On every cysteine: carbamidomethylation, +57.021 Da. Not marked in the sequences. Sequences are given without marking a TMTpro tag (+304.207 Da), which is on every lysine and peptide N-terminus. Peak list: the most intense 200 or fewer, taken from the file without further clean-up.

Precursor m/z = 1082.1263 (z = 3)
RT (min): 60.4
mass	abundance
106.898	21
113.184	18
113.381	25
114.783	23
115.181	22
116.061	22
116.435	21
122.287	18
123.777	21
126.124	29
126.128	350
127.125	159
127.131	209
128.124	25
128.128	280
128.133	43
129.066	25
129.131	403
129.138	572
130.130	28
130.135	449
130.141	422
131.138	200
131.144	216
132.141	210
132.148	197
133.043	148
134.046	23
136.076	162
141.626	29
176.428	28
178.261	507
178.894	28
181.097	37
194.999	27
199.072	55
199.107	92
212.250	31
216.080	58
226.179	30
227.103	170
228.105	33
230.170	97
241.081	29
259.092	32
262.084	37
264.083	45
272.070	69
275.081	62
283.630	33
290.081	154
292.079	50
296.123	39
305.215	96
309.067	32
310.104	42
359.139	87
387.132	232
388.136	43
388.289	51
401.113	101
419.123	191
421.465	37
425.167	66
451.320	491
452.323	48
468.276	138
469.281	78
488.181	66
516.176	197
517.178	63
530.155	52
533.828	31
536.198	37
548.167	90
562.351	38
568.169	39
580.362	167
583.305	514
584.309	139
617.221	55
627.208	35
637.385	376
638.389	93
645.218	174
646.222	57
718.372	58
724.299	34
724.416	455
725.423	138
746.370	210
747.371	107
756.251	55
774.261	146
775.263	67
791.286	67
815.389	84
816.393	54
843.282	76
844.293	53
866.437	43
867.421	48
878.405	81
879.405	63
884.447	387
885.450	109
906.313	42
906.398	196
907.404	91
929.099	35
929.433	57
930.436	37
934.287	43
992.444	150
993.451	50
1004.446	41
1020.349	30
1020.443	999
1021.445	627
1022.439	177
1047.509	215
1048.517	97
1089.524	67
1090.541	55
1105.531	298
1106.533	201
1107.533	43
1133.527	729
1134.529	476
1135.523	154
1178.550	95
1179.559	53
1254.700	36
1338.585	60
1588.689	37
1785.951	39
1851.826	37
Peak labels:
451.32 y(1)+
580.36 y(2)+
637.39 y(3)+
724.42 y(4)+
884.45 y(5)+
1047.51 y(6)+
1178.55 y(7)+
1338.59 y(8)+
468.28 b(1)+
583.31 b(2)+
746.37 b(3)+
906.40 b(4)+
1020.44 b(5)+
1133.53 b(6)+
562.35 y(2)-H2O+
866.44 y(5)-H2O+
867.42 y(5)-NH3+
718.37 a(3)+
878.41 a(4)+
992.44 a(5)+
1105.53 a(6)+
199.11 internal PE-CO
227.10 internal PE
241.08 internal EE-H2O
259.09 internal EE
262.08 internal EC-CO
264.08 internal CM-CO
272.07 internal EC-H2O
275.08 internal CN
290.08 internal EC
292.08 internal CM
387.13 internal PEC
388.14 internal EEE
401.11 internal ECE-H2O
419.12 internal ECE
516.18 internal PECE
548.17 internal ECEE
645.22 internal PECEE
774.26 internal PECEEE
133.04 Imm-C(cam)
136.08 Imm-Y
305.22 cleaved tag
126.12 reporter
126.13 reporter
127.13 reporter
127.13 reporter
128.12 reporter
128.13 reporter
128.13 reporter
129.13 reporter
129.14 reporter
130.13 reporter
130.14 reporter
130.14 reporter
131.14 reporter
131.14 reporter
132.14 reporter
132.15 reporter
134.05 Imm-C(cam) iso1
228.11 internal PE iso1
452.32 y(1)+ iso1
469.28 b(1)+ iso1
517.18 internal PECE iso1
584.31 b(2)+ iso1
638.39 y(3)+ iso1
646.22 internal PECEE iso1
725.42 y(4)+ iso1
747.37 b(3)+ iso1
775.26 internal PECEEE iso1
879.41 a(4)+ iso1
885.45 y(5)+ iso1
907.40 b(4)+ iso1
993.45 a(5)+ iso1
1021.45 b(5)+ iso1
1048.52 y(6)+ iso1
1106.53 a(6)+ iso1
1107.53 a(6)+ iso2
1134.53 b(6)+ iso1
1135.52 b(6)+ iso2
1179.56 y(7)+ iso1
First choice: YDYCNIPECEEECMYCSGEK
Reliability: confident
Molecular formula: C123[13C]14H204N28[15N]4O48S5
Calculated monoisotopic mass: 3243.3460 Da
Backbone bonds with an ion: 14 of 19
Organism: Mus musculus
Neutral mass: 3243.357 Da

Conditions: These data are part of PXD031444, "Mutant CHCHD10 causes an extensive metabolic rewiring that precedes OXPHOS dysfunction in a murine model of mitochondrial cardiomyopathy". The analysed material came from Mus musculus. Sample details: material: heart. Digestion was done with trypsin. Recorded with HCD fragmentation (instrument: Orbitrap Fusion Lumos).